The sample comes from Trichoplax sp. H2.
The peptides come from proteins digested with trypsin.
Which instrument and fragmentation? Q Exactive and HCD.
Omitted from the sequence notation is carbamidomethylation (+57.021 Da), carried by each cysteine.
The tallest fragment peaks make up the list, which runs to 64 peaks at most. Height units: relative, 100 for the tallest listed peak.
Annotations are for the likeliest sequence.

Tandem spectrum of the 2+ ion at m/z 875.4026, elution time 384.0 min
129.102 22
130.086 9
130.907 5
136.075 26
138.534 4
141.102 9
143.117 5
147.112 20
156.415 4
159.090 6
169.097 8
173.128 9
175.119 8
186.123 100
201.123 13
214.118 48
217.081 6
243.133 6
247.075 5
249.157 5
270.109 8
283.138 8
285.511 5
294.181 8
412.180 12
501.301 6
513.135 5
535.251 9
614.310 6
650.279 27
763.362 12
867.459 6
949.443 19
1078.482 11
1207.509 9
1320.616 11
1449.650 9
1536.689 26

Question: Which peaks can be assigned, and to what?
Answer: 147.112 (y1 +K), 535.251 (y4 +EQM), 650.279 (y5 +D), 763.362 (y6 +I), 949.443 (y7 +W), 1078.482 (y8 +E), 1320.616 (y10 +LE), 1449.650 (y11 +E), 1536.689 (y12 +S), 214.118 (b2 +NV), 129.102 (y1-H2O), 130.086 (y1-NH3), 283.138 (b3-H2O), 412.180 (b4-H2O), 186.123 (a2), 217.081 (internal SE), 243.133 (internal EL), 159.090 (immonium W)

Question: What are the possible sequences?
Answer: NVSELEEWIDEQMK [confident, 99%]

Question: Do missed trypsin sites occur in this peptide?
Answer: No, none.

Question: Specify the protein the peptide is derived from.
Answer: SH3 domain-containing protein (TRIADDRAFT_59818, B3S6I6, Trichoplax adhaerens), residues 55 to 68.

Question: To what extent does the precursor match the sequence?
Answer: The theoretical value, m/z 875.4036, yields a relative error of -1.2 ppm.